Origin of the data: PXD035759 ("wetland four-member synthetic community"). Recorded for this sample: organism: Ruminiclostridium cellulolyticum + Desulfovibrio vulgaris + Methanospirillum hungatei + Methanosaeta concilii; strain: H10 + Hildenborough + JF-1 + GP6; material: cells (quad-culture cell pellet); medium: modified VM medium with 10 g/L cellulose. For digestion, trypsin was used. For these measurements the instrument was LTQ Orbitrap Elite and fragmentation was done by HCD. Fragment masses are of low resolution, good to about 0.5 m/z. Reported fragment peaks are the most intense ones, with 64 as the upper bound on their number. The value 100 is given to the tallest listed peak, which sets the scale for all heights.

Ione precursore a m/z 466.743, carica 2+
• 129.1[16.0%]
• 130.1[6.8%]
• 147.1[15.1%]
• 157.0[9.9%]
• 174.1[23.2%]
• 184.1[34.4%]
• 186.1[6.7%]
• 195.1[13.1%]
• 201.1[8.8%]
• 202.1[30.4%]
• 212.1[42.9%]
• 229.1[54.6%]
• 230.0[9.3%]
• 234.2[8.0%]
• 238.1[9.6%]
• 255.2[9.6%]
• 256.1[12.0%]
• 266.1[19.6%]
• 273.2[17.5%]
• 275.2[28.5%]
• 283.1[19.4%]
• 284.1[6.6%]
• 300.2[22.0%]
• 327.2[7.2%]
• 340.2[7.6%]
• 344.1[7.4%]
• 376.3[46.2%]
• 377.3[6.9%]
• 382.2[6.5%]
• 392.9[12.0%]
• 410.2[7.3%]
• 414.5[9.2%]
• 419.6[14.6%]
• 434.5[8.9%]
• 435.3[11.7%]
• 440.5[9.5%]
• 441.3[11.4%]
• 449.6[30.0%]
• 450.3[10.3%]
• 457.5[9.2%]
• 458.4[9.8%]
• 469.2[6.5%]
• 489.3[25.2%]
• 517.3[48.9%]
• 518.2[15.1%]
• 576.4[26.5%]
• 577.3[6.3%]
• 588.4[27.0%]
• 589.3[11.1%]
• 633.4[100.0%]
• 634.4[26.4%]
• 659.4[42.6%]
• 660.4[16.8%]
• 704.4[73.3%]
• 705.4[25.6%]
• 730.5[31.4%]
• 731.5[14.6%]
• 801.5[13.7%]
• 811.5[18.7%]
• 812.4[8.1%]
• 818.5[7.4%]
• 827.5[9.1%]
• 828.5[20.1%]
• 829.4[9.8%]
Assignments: y1-H2O at 129.1, y1 at 147.1, a2 or y2-NH3 at 201.1, b2-NH3 at 212.1, b2 at 229.1, y3 at 275.2, b3-NH3 at 283.1, b3 at 300.2, b4-NH3 at 340.2, y4 at 376.3, y4 iso1 at 377.3, y5 at 489.3, y6 at 576.4, y6 iso1 at 577.3, y7 at 633.4, y7 iso1 at 634.4, y8 at 704.4, y8 iso1 at 705.4, y9-NH3 at 801.5, y9 at 818.5
Best match: NNAGSITGAK (0.99)
Formula: C37H65N13O15
Theoretical neutral mass: 931.4723 Da
Bond coverage: 8 of 9
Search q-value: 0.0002
Protein match: cellulase (Ccel_1242, B8I0M3)